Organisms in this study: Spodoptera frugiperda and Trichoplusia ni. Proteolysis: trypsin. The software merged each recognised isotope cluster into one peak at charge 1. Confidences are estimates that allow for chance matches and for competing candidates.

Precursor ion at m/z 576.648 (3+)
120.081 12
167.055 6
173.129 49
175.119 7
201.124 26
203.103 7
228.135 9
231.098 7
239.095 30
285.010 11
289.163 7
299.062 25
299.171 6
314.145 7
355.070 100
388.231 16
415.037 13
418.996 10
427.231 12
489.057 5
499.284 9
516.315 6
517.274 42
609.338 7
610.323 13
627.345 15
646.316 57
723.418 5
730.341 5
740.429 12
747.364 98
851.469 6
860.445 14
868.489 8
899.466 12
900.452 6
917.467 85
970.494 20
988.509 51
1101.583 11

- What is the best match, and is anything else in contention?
  TVLNAQIAGLTEEVNR
Estimated probability: 99%

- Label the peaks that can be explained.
  m/z 175.119: y(1)
m/z 289.163: y(2)
m/z 388.231: y(3)
m/z 517.274: y(4)
m/z 646.316: y(5)
m/z 747.364: y(6)
m/z 860.445: y(7)
m/z 917.467: y(8)
m/z 988.509: y(9)
m/z 1101.583: y(10)
m/z 201.124: b(2)
m/z 499.284: b(5)
m/z 627.345: b(6)
m/z 740.429: b(7)
m/z 868.489: b(9)
m/z 730.341: y(6)-NH3
m/z 899.466: y(8)-H2O
m/z 900.452: y(8)-NH3
m/z 970.494: y(9)-H2O
m/z 609.338: b(6)-H2O
m/z 610.323: b(6)-NH3
m/z 851.469: b(9)-NH3
m/z 173.129: a(2)
m/z 203.103: int. TE-CO
m/z 228.135: int. LN
m/z 231.098: int. TE
m/z 299.171: int. LNA
m/z 314.145: int. NAQ
m/z 427.231: int. LNAQ

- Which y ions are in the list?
  y1, y2, y3, y4, y5, y6, y7, y8, y9 and y10.